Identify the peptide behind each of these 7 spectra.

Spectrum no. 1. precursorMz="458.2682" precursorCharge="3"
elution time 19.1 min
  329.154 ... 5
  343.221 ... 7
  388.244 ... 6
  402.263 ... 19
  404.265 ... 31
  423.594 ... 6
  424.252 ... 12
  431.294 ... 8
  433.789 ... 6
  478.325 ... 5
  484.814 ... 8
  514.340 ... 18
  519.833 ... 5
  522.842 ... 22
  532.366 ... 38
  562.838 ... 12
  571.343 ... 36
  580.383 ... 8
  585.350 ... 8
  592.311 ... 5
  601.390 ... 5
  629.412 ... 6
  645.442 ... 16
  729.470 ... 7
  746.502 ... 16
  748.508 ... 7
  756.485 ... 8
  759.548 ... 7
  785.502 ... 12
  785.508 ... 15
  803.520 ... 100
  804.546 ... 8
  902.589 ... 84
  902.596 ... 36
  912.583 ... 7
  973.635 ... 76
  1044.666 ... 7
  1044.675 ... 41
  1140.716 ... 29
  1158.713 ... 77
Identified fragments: [(329.15, "b3"), (402.26, "y7++"), (404.27, "y3"), (522.84, "y10++"), (532.37, "y4"), (571.34, "y11-NH3++"), (645.44, "y5"), (729.47, "y6-NH3"), (746.50, "y6"), (785.50, "y7-H2O"), (803.52, "y7"), (902.59, "y8"), (973.64, "y9"), (1044.67, "y10"), (1140.72, "y11-H2O"), (1158.71, "y11")]
Putative peptide: DVNAAVGTIKTKR (prob. 0.99)
Modifications: none

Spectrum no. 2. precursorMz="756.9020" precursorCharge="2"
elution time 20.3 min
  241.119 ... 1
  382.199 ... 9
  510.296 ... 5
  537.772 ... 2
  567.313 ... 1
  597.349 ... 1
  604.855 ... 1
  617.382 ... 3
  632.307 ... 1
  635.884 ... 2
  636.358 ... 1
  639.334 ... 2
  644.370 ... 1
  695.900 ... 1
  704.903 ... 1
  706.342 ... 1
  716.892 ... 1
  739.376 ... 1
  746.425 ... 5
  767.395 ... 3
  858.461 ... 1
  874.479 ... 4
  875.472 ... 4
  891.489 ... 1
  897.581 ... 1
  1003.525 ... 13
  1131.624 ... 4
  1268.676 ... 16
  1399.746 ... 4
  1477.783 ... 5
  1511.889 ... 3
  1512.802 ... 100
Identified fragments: [(382.20, "b3"), (510.30, "b4"), (617.38, "y5"), (639.33, "b5"), (746.43, "y6"), (767.40, "b6"), (874.48, "y7"), (1003.53, "y8"), (1131.62, "y9"), (1268.68, "y10"), (1399.75, "y11"), (1512.80, "prec")]
Putative peptide: LMHKEQESLLER (prob. 0.90)
Modifications: none

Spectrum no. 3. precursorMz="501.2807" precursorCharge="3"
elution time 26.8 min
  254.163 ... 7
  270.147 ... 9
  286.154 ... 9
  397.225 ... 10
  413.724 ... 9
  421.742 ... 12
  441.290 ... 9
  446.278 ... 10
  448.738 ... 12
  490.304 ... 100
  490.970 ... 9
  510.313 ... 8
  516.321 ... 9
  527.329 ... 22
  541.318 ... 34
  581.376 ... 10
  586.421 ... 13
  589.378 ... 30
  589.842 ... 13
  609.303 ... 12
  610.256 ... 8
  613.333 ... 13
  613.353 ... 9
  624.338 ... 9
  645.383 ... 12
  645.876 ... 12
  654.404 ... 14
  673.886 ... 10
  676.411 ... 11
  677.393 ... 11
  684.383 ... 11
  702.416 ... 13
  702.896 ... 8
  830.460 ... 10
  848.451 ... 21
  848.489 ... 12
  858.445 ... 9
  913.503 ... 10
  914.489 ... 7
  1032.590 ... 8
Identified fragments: [(413.72, "b10++"), (448.74, "b11-NH3++"), (490.30, "y4"), (541.32, "b7"), (589.38, "y5"), (654.40, "b8"), (676.41, "y6"), (830.46, "y8-H2O"), (848.45, "y8"), (913.50, "b11"), (1032.59, "y10")]
Putative peptide: VGGKAGALGDSVTITR (prob. 0.90)
Modifications: none

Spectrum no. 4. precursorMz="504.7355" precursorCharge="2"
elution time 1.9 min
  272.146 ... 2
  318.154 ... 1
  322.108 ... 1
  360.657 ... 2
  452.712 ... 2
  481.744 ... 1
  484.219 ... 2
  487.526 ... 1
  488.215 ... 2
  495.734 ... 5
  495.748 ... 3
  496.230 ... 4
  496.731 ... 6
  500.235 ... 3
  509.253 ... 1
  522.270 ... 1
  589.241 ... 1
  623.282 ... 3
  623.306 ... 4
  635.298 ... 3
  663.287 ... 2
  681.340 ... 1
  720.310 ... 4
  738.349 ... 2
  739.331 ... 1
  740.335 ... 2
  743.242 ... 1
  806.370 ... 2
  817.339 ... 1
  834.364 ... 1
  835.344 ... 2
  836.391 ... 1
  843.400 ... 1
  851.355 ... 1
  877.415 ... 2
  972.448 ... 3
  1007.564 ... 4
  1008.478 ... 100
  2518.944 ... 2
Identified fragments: [(360.66, "b7++"), (495.73, "prec-H2O++"), (496.23, "prec-NH3++"), (509.25, "y4"), (623.28, "y6"), (663.29, "b6"), (720.31, "b7"), (817.34, "b8-NH3"), (834.36, "b8")]
Putative peptide: NRDGGYGNR (prob. 0.90)
Modifications: none

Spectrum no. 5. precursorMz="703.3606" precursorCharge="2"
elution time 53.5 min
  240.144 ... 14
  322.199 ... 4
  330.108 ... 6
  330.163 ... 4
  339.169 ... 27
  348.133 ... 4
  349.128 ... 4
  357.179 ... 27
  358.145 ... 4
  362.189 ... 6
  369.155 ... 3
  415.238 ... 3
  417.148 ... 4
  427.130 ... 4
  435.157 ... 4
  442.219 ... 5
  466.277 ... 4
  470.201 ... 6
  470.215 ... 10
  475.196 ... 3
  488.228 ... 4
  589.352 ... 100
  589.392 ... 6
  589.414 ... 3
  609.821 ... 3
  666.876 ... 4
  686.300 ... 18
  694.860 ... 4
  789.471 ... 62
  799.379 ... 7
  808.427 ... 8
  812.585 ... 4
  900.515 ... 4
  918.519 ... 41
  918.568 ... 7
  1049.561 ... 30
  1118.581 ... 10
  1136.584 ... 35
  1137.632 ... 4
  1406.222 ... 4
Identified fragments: [(339.17, "b4-H2O"), (357.18, "b4"), (362.19, "y3-NH3"), (415.24, "int. PLGF"), (435.16, "int. SMES"), (470.20, "b5-H2O"), (488.23, "b5"), (589.35, "y5"), (609.82, "y11-NH3++"), (686.30, "b7-H2O"), (694.86, "prec-NH3++"), (789.47, "y7"), (799.38, "b8-H2O"), (900.52, "y8-H2O"), (918.52, "y8"), (1049.56, "y9"), (1118.58, "y10-H2O"), (1136.58, "y10")]
Putative peptide: (+42.01)-GAVSMESLPLGFR (prob. 0.90)
Modifications: acetylation on the N-terminus

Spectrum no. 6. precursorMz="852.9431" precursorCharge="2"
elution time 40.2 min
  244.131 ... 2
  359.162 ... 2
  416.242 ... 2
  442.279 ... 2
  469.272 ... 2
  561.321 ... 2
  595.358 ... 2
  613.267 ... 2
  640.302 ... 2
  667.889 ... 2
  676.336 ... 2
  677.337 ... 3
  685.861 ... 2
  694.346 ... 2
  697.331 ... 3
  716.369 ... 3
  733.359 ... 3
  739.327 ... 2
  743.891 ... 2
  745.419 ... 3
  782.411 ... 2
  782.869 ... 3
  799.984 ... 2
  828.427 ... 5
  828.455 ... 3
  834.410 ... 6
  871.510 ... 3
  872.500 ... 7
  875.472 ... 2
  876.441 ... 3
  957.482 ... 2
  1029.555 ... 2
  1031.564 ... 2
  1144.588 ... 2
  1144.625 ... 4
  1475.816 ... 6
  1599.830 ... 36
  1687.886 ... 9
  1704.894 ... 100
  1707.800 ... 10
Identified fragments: [(676.34, "b6"), (694.35, "y12++"), (733.36, "b7"), (743.89, "y13++"), (834.41, "b8"), (1029.56, "y9"), (1144.59, "y10"), (1704.89, "prec")]
Putative peptide: FAVDKDGTPVLC(+57.02)LNR (prob. 0.90)
Modifications: carbamidomethylation on C12

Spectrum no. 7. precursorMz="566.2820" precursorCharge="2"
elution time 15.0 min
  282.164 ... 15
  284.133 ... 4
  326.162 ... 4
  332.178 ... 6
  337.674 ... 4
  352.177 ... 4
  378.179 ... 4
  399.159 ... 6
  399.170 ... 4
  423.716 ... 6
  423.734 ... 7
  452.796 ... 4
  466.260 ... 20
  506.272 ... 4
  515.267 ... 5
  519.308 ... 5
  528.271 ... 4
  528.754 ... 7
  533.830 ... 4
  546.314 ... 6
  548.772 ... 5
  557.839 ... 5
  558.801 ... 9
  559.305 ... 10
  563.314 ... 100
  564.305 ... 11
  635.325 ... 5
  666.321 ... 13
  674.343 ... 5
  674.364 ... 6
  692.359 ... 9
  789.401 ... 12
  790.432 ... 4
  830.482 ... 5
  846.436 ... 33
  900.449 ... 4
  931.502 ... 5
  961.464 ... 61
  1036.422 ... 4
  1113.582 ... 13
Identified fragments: [(282.16, "y5++"), (332.18, "int. PPH"), (337.67, "y6-H2O++"), (352.18, "y3-NH3"), (399.16, "int. DGPE"), (466.26, "y4"), (563.31, "y5"), (666.32, "b7"), (674.34, "y6-H2O"), (692.36, "y6"), (846.44, "y8"), (961.46, "y9")]
Putative peptide: GLDGPEPPHGR (prob. 0.99)
Modifications: none

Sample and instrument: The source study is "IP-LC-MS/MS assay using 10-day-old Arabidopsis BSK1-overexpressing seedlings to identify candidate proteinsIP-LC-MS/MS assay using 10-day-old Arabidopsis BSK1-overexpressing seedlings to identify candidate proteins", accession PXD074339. This sample is of Arabidopsis thaliana origin. Proteins were cut into peptides with trypsin. The peptide ions were fragmented by CID; the mass spectrometer was timsTOF Pro.